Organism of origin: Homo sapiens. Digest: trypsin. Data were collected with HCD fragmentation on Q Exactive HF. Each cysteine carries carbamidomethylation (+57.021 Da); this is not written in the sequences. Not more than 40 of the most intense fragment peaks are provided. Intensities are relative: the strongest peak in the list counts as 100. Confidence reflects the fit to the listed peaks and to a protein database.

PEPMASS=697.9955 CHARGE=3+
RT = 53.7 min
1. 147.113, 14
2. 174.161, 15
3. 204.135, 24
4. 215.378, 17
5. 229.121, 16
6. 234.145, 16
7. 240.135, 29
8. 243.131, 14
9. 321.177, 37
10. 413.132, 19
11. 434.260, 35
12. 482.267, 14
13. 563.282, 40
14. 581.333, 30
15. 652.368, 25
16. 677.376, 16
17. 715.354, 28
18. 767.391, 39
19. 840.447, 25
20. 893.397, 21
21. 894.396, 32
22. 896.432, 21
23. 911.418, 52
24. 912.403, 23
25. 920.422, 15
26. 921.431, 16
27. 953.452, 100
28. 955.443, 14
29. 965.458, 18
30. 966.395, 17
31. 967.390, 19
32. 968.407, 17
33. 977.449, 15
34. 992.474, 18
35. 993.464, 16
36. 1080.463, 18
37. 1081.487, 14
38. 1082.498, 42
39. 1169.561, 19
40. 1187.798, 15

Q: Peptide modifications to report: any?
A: Yes: cyclisation to pyroglutamate on the N-terminus.

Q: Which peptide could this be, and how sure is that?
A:
1. (pyro)-QKELENGEVEGEDAFLSSK	0.99

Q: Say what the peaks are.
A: {"y9+": 953.452, "b8+": 911.418, "y10+": 1082.498, "y7+": 767.391, "y3+": 321.177, "y4+": 434.260, "b8-NH3+": 894.396, "y5+": 581.333, "b2+": 240.135, "y6+": 652.368, "b8-H2O+": 893.397, "y8+": 896.432, "b9-H2O+": 992.474, "y2+": 234.145, "b9-NH3+": 993.464, "b4+": 482.267, "y1+": 147.113}

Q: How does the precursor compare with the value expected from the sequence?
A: The expected m/z is 697.9954, making the error +0.1 ppm.

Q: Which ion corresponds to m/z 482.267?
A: That peak, m/z 482.267, is b4+: the first 4 residues (QKEL), charge 1+.